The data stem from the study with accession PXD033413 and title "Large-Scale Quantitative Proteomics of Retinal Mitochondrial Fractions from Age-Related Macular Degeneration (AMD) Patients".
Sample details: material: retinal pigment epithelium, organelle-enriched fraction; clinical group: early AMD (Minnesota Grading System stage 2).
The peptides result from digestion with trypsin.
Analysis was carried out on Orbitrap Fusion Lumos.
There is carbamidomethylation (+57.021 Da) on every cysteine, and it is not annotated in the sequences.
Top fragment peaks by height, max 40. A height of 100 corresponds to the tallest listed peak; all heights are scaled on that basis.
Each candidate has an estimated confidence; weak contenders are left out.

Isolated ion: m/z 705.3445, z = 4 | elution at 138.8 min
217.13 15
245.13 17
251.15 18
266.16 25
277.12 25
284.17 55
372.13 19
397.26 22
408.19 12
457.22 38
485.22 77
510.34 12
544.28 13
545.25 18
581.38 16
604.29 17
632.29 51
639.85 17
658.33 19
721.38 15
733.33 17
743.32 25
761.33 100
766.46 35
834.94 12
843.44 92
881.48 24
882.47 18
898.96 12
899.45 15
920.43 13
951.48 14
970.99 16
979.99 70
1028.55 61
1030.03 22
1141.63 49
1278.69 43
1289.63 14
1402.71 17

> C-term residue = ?
Lysine (K)

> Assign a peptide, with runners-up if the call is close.
1) CGPGLFEVGSEPFYHLFDGQALLHK	very high, 99%

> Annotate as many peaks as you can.
b7+	761.33
y14++	843.44
b5+	485.22
y17++	979.99
y9+	1028.55
y2+	284.17
b6+	632.29
y10+	1141.63
y11+	1278.69
a5+	457.22
y7+	766.46
y2-H2O+	266.16
int(FE)	277.12
b7-H2O+	743.32
y8+	881.48
y3+	397.26
int(PFYHL)	658.33
b4+	372.13
int(HL)	251.15
int(PFYH)	545.25
a6+	604.29
int(PF)	245.13
a7+	733.33
y11++	639.85
y5+	581.38
y17-H2O++	970.99
y15-NH3++	899.45
int(PF-CO)	217.13
y12++	721.38
y16++	951.48
int(PGLFE)	544.28
y15-H2O++	898.96
y14-NH3++	834.94
y4+	510.34
int(PFY)	408.19

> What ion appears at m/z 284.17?
The identity of the m/z 284.17 peak is y2+: the last 2 residues (HK), charge 1+.

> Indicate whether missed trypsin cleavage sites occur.
No site was missed.

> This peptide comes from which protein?
Retinoid isomerohydrolase (RPE65, Q16518), residues 45 to 69.